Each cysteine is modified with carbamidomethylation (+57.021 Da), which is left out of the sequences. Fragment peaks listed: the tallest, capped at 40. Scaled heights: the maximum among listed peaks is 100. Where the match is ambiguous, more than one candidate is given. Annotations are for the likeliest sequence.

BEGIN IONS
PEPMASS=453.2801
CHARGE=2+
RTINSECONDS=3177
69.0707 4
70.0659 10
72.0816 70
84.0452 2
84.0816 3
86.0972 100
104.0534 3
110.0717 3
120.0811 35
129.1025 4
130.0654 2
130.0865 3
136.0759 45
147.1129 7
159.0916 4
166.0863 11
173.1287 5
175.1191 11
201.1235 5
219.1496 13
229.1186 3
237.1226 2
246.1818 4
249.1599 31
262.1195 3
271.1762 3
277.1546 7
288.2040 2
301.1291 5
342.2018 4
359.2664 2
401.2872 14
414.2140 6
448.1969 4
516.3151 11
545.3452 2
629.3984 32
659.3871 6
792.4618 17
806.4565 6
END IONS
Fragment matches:
- 86.0972: Imm-L/I
- 136.0759: Imm-Y
- 175.1191: y1
- 201.1235: int. LD-CO
- 229.1186: int. LD
- 249.1599: a2
- 271.1762: y2-NH3
- 277.1546: b2
- 288.2040: y2
- 342.2018: int. LDL
- 401.2872: y3
- 516.3151: y4
- 629.3984: y5
- 792.4618: y6
Assignment: IYLDLIR (probable, 90%)
Modifications: none
Chemical formula: C43H72N10O11
Monoisotopic mass: 904.5382 Da
Error: +8.2 ppm
Explained intensity: 56%
Observed mass: 904.546 Da
Residues the ladder does not order: none
Further peaks fit a co-eluting peptide: VFNWLVK (2+), giving y1 147.1129, y2 246.1818, y3 359.2664, y4 545.3452, y5 659.3871, y6 806.4565

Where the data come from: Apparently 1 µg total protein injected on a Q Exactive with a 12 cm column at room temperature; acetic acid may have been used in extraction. Cleaved with trypsin. The peptide ions were fragmented by HCD.